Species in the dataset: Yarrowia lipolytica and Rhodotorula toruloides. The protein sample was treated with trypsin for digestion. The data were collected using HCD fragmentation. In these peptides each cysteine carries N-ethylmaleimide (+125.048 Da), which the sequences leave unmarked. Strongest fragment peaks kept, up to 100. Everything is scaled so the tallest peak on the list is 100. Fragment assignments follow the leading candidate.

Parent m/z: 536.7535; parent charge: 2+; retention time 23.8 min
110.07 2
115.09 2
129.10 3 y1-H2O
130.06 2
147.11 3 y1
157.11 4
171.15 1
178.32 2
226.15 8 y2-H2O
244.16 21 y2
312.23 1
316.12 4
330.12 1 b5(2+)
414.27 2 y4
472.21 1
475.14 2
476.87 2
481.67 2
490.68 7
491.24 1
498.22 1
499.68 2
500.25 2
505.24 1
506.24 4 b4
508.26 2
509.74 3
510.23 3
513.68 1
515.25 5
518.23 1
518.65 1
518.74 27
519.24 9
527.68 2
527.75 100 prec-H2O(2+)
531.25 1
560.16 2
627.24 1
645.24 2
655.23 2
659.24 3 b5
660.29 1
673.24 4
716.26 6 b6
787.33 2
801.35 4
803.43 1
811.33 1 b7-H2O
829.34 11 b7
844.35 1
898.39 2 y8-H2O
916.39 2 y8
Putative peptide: RYGEEGLPK and an aluminium ion in place of three protons (+23.958 Da), position not fixed by the fragments
Chance of being right: 90%